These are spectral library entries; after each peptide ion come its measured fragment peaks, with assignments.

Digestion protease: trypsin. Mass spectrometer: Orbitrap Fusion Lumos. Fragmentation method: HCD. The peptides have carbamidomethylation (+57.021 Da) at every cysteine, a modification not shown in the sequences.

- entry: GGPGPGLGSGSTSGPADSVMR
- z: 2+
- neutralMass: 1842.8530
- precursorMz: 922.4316
155.081:5.8 <int GP>
172.107:2.4
175.118:8.6 <y1>
178.261:20.5
178.271:6.5
194.091:5.3 <b3-H2O>
212.102:4.9 <b3>
241.128:3.9 <a4>
251.113:3.2 <b4-H2O>
268.165:2.5 <int PGL>
269.123:12.7 <b4>
297.191:2.5
306.158:3.9 <y2>
309.155:6.2 <int GPGP>
325.187:2.4 <int GPGL>
326.181:7.0
337.185:4.0
366.176:6.1 <b5>
382.207:2.2
394.243:6.9
405.187:6.9 <b6-H2O>
422.239:7.5 <int PGPGL>
423.197:8.1 <b6>
439.228:3.4
461.249:3.1
479.260:3.7 <int PGPGLG>
492.259:30.9 <y4>
508.286:11.3 <a7>
518.271:29.4 <b7-H2O>
536.281:15.7 <b7>
575.291:5.2 <b8-H2O>
593.302:5.0 <b8>
607.285:4.2 <y5>
644.312:2.4
662.323:5.0 <b9-H2O>
680.334:4.8 <b9>
737.357:2.7 <b10>
775.374:10.0 <y7>
779.368:6.2 <y17-H2O++>
788.373:42.6 <y17++>
816.884:4.6 <y18++>
832.396:18.5 <y8>
847.396:3.3
850.407:2.6
856.406:9.2 <y19-H2O++>
865.410:66.3 <y19++>
876.399:2.3
893.921:3.4 <y20++>
904.419:3.2
913.427:17.3 <precursor-H2O++>
919.427:15.0 <y9>
1020.475:13.3 <y10>
1084.488:2.2
1107.505:12.6 <y11>
1164.527:31.4 <y12>
1233.559:2.2 <y13-H2O>
1238.560:3.0
1251.560:25.7 <y13>
1290.570:7.1 <y14-H2O>
1308.581:100.0 <y14>
1421.664:16.2 <y15>
1478.685:10.0 <y16>
1575.738:18.2 <y17>
1632.760:17.0 <y18>
How sure: confident

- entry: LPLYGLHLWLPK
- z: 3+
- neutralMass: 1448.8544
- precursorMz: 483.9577
126.026:3.7
136.076:5.4 <imm(Y)>
145.071:4.1
147.994:3.8
163.566:4.0
169.427:4.0
174.928:3.7
178.258:22.3
178.267:100.0
183.149:13.9 <a2>
199.181:7.7
211.144:10.0 <b2>
226.155:5.1 <y2-H2O>
244.165:24.4 <y2>
249.159:7.1
266.595:4.3
273.977:12.8
303.988:32.2
357.250:5.0 <y3>
366.047:5.0
446.264:21.6 <y11+++>
543.329:8.1 <y4>
563.821:5.9 <y9++>
564.326:10.4
620.366:6.7 <y10++>
620.867:7.2 <y10++ isotope>
668.890:9.6 <y11++>
740.395:11.9
794.468:7.8
853.479:5.8
875.872:5.8
883.477:11.0
1093.625:9.1 <b9>
1293.298:6.9
How sure: confident

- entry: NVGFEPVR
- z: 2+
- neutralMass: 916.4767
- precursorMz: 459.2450
101.071:1.4
102.055:1.7 <imm(E)>
110.071:1.4
120.081:7.4 <imm(F)>
127.086:4.5
129.102:4.2
130.086:2.4
136.076:2.6
141.102:7.7
143.118:8.8
147.113:4.2
158.092:1.3 <y1-NH3>
167.055:2.4
169.097:9.2
169.133:5.8 <int PV-CO>
171.113:5.3
175.119:9.3 <y1>
177.102:2.4
178.265:13.4
186.124:69.3 <a2>
197.092:2.1 <b2-NH3>
197.128:4.9 <int PV>
199.180:1.5
200.139:2.6
214.118:14.2 <b2>
225.043:1.9
233.165:2.2
239.095:3.1
243.133:1.6
244.166:1.9
258.144:1.4
271.141:2.1 <b3>
272.136:1.4
276.155:2.1
286.139:1.5
299.062:1.7
314.150:1.3
322.187:2.2
342.186:2.3
354.214:8.2 <y3-NH3>
358.161:2.2
371.240:17.8 <y3>
389.240:2.5
407.216:3.9
410.222:8.9
441.253:2.1
442.220:4.8
450.741:1.7
482.272:1.8 <y4-H2O>
500.283:6.7 <y4>
508.287:2.2
603.305:2.0
623.315:8.0
631.365:2.6
647.350:8.9 <y5>
657.294:1.5
704.373:100.0 <y6>
722.382:5.4
731.382:1.9
746.392:10.9
803.436:2.2 <y7>
804.358:1.4
813.426:12.0
817.430:9.9
How sure: confident

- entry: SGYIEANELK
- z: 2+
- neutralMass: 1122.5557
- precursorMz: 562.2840
110.071:1.5
117.066:3.1 <a2>
120.080:1.4
129.102:3.2 <y1-H2O>
130.086:2.7 <y1-NH3>
136.075:100.0 <imm(Y)>
136.080:1.5
145.060:4.3 <b2>
147.112:6.5 <y1>
173.128:2.0
175.119:2.3
178.265:14.3
186.087:1.4 <int AN>
193.097:3.4
201.123:2.2
215.138:1.7 <int IE-CO>
226.081:1.3 <int NE-H2O>
243.133:3.7 <int IE>
244.092:1.9 <int NE>
249.145:1.2
249.159:20.0 <int YI-CO>
249.173:1.5
256.129:1.7
260.196:8.3 <y2>
263.102:5.3
277.154:4.8 <int YI>
280.128:1.7 <a3>
290.112:1.1 <b3-H2O>
297.118:2.6 <int EAN-H2O>
308.103:1.6
308.123:49.8 <b3>
308.144:1.4
315.129:3.0 <int EAN>
371.228:2.1 <y3-H2O>
389.239:2.8 <y3>
393.212:5.1 <a4>
408.726:4.3 <y7++>
409.172:1.5
421.208:4.1 <b4>
426.161:2.5
428.212:3.0 <int IEAN>
444.172:4.9 <int EANE>
486.255:1.7 <y4-NH3>
490.258:2.7 <y8++>
503.281:7.4 <y4>
512.233:1.6
522.256:1.3 <a5>
529.259:1.3
539.246:1.3
540.223:1.3
550.250:1.4 <b5>
553.282:1.1 <precursor-H2O++>
557.255:5.3
574.318:30.2 <y5>
595.804:1.3
660.828:1.3
685.350:7.8 <y6-H2O>
703.360:94.6 <y6>
754.394:2.0
799.416:1.3 <y7-NH3>
816.444:76.0 <y7>
922.422:1.7
979.505:12.0 <y8>
1036.528:3.7 <y9>
How sure: confident